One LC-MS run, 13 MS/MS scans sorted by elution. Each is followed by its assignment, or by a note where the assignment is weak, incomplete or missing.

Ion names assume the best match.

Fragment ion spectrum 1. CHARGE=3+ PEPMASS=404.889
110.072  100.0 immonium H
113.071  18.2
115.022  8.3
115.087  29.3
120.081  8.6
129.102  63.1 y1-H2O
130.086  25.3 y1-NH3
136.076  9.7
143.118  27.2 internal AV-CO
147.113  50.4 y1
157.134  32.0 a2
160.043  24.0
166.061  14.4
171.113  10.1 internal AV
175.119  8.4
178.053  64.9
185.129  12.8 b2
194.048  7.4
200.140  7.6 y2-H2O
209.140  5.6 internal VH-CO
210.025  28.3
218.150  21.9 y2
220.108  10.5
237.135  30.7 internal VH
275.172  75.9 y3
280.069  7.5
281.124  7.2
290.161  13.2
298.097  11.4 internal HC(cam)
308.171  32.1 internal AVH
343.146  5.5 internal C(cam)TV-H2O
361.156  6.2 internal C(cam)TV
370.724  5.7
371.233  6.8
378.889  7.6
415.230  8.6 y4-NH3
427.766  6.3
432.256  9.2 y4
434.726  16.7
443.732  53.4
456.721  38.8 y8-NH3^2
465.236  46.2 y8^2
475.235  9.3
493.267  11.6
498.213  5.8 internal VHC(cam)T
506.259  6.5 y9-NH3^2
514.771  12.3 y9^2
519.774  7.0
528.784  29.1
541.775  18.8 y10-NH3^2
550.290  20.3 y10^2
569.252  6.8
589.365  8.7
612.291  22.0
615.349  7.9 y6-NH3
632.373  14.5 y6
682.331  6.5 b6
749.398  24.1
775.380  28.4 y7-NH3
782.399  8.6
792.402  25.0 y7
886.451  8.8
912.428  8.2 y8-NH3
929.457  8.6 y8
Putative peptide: IAVHC(cam)TVR(cit)GAK [90%]

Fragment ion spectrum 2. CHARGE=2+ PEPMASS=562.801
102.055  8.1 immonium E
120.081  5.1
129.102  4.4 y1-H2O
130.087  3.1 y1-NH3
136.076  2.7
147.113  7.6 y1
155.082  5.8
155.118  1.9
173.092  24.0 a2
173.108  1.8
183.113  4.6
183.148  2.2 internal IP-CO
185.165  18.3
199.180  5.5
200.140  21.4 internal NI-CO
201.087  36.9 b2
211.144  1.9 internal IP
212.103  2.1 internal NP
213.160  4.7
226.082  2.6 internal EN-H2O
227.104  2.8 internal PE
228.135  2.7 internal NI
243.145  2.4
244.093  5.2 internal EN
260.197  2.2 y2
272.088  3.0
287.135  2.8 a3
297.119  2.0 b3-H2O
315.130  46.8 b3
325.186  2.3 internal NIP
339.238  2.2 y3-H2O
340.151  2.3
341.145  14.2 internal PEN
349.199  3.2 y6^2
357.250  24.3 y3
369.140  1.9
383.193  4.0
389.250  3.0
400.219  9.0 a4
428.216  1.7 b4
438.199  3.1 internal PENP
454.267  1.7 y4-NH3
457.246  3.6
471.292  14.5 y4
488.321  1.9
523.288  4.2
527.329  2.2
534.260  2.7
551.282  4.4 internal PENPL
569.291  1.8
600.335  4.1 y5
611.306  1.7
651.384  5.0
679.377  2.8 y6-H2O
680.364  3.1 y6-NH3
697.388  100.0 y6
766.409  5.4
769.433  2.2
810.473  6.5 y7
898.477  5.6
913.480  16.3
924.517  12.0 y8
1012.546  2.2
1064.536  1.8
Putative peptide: AENIPENPLK [99%]

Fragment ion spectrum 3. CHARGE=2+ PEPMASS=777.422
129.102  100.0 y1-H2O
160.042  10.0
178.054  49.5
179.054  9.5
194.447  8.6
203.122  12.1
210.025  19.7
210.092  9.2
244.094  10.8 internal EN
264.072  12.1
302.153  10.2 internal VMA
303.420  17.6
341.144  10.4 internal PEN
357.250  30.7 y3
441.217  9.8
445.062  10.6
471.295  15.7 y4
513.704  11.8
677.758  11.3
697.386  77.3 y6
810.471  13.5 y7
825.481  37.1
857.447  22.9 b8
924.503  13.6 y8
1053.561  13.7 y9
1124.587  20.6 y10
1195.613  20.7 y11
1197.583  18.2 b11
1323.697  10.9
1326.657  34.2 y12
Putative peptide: KVMAAENIPENPLK [99%]

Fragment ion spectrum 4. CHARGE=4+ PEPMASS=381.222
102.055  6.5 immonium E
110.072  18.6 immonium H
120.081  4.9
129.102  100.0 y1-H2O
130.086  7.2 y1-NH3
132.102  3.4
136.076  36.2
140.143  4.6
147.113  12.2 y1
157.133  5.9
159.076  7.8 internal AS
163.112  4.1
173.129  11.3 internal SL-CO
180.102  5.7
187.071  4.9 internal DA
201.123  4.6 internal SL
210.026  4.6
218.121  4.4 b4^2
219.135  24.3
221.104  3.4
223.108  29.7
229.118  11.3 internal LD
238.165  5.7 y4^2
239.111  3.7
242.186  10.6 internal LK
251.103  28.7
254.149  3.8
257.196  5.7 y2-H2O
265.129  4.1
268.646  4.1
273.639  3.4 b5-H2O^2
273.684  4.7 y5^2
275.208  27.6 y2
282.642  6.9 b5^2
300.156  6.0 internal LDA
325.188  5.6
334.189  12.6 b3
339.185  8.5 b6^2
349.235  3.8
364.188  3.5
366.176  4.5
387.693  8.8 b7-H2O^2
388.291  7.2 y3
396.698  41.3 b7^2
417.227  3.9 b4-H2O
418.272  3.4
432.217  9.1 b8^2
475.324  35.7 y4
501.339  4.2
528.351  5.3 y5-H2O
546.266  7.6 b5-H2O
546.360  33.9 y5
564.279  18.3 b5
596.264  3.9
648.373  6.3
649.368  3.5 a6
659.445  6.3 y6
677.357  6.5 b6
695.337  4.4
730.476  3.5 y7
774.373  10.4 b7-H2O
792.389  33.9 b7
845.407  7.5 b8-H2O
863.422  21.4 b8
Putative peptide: PVHTELDALASLKK [99%]

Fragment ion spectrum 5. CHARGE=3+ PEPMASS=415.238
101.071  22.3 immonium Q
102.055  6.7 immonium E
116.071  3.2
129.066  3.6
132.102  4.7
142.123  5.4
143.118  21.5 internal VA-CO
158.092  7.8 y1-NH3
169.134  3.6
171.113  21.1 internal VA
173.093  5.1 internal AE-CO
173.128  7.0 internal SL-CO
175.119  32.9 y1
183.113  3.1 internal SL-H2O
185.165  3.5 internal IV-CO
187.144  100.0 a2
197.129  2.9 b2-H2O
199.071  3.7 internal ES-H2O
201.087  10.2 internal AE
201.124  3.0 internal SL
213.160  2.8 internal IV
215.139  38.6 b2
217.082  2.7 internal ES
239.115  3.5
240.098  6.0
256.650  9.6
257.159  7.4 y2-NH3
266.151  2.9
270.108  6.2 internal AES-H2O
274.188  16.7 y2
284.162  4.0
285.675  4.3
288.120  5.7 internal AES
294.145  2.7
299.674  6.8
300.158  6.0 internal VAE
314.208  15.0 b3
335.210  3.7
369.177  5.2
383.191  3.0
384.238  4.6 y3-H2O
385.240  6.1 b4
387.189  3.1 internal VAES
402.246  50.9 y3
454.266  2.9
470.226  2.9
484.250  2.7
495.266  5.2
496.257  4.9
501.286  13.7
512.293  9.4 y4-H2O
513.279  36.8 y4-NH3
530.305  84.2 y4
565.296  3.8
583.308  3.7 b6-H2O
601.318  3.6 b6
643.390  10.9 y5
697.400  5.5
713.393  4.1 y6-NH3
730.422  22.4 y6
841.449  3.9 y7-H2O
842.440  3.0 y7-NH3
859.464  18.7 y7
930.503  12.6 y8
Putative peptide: TIVAESLQQVR [99%]

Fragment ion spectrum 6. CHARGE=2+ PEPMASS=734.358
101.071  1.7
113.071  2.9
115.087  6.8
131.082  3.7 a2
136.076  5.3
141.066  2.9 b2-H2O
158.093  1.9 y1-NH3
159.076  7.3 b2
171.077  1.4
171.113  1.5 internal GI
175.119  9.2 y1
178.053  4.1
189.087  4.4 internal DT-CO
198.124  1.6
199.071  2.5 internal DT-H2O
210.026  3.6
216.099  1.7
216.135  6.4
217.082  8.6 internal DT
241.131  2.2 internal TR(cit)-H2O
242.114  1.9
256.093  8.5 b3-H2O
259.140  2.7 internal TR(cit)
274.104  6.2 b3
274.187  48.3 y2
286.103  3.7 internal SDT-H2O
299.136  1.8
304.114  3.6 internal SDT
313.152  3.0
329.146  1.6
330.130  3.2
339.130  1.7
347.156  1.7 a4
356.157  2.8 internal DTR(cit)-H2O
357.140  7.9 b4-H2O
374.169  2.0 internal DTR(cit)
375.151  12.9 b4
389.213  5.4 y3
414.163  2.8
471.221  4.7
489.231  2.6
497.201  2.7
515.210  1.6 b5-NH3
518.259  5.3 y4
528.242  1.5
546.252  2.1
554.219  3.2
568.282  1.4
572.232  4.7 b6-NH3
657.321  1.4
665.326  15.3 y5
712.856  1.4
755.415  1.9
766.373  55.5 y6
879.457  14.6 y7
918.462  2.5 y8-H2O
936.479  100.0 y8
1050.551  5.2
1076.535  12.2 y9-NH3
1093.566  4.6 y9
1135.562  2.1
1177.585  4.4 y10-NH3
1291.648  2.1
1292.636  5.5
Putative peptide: ASDTR(cit)GITFEDVR [90%]

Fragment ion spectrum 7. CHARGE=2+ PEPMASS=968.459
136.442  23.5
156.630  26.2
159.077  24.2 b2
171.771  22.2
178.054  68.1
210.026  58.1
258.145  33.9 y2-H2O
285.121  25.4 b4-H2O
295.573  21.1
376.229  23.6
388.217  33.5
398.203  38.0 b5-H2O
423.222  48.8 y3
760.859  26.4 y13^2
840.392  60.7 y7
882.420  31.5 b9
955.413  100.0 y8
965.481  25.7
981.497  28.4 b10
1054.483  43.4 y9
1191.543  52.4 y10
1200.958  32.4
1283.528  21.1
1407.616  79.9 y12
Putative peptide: SAGSLISEHVN(deam)GC(cam)TVFEK [90%]

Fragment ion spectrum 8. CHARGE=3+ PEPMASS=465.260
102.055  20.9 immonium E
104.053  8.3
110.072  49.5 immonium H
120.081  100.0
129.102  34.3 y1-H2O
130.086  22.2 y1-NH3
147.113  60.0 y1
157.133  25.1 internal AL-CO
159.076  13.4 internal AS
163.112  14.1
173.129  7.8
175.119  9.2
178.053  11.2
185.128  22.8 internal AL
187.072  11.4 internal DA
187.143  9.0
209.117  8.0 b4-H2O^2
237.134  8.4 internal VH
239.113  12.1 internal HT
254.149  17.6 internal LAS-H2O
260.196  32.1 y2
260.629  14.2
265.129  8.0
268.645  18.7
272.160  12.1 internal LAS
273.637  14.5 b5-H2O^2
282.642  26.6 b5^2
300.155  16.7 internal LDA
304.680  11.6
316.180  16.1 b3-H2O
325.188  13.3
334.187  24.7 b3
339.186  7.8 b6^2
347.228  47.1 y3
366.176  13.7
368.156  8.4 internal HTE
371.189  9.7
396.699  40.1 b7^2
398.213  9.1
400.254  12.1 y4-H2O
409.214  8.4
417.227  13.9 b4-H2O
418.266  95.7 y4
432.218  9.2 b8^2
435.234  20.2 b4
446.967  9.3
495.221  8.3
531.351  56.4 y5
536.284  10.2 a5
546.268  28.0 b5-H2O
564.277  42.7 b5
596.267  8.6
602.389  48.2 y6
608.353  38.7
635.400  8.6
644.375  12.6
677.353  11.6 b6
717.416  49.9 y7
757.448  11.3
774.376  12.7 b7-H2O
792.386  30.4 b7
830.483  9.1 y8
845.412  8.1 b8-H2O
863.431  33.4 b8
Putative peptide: PVHTELDALASLK [99%]

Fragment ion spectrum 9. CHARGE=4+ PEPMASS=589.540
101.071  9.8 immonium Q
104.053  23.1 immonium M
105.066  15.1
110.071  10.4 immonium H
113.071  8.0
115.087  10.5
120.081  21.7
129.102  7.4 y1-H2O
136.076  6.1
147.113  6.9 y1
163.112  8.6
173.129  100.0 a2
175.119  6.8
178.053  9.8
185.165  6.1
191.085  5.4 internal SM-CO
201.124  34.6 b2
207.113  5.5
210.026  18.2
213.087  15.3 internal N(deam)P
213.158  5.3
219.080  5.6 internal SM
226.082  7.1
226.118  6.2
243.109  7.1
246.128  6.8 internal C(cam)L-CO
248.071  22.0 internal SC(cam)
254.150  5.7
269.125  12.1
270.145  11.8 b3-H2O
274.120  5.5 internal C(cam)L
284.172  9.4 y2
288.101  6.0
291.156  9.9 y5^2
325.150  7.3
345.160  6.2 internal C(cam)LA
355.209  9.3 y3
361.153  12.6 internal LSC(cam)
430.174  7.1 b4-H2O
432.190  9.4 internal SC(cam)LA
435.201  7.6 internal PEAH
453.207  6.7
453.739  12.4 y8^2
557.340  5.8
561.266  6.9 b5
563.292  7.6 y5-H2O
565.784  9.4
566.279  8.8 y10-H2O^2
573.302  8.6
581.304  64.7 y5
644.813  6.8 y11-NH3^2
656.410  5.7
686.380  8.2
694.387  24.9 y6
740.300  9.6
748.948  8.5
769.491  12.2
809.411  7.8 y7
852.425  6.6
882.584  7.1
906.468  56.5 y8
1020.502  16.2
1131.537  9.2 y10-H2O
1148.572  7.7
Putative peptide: SLSC(cam)LASSMIRQN(deam)PDLPEAHK [65%]; else SLSC(cam)LASSMIRQ(deam)NPDLPEAHK [20%]; else SLSC(cam)LASSMIRQNPDLPEAHK as its M+1 isotope [5%]
Deamidation and a 13C precursor both add about 1 Da.

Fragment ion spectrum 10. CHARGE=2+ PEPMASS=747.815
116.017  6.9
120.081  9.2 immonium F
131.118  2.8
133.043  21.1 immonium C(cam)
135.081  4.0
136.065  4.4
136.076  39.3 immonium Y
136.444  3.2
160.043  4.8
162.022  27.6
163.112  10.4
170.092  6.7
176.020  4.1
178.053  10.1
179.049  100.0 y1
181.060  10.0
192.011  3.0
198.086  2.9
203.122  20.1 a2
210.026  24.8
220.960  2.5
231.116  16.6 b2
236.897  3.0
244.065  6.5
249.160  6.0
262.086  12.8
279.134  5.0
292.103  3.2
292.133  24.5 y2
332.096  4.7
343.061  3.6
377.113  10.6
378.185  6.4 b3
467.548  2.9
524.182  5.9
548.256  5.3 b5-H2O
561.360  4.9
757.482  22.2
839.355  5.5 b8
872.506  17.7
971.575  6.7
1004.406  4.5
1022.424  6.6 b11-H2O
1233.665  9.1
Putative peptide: MVFTSSADGGSYIC(cam) [90%]

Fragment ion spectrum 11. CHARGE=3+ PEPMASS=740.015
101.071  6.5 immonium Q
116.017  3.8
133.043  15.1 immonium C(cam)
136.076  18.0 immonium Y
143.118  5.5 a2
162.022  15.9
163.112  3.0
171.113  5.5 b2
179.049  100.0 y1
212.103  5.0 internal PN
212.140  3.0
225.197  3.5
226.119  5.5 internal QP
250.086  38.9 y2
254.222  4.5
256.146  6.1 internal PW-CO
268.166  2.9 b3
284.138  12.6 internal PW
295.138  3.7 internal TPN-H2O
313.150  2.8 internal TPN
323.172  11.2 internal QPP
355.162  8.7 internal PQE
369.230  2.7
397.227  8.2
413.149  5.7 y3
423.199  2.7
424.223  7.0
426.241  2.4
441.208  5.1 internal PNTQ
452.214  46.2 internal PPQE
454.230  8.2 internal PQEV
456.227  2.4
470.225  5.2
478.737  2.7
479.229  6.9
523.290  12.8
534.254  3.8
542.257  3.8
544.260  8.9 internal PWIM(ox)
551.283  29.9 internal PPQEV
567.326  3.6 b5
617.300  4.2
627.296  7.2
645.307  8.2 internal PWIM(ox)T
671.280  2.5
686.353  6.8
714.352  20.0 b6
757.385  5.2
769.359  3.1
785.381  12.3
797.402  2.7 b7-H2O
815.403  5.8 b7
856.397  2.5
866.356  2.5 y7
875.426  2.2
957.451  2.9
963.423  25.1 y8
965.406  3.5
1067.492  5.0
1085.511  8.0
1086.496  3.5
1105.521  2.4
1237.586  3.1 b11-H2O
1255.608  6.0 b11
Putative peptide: VAPWIM(ox)TPNTQPPQEVYAC(cam) [99%]

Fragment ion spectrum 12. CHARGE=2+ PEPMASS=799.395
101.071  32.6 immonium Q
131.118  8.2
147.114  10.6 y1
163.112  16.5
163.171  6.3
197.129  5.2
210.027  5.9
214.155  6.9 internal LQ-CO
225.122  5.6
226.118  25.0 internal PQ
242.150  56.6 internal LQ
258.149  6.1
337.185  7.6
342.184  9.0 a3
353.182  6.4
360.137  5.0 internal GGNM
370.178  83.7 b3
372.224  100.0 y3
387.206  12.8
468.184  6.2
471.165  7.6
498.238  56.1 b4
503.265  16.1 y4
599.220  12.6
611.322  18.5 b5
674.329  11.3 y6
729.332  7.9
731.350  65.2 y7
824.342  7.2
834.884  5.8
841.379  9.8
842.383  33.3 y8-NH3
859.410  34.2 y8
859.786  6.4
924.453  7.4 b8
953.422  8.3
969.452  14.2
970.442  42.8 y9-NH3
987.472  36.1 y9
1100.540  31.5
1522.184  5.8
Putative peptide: C(pyrocam)LLQIQQGGNMPQK [70%]; else something else [30%]

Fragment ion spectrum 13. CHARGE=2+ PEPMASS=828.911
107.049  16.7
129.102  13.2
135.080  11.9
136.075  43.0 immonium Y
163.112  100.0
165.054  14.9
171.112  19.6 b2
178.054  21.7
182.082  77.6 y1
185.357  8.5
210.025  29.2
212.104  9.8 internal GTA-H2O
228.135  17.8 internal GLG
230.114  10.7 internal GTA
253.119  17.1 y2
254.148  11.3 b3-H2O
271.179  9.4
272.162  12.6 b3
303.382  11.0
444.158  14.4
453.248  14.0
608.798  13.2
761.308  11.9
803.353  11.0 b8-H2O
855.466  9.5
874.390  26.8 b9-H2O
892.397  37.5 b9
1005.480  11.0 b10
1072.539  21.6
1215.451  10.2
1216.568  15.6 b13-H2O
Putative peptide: LGTAYEDAAIATGLGAY [90%]

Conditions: Digestion: trypsin. Instrument: Q Exactive (fragmentation by HCD).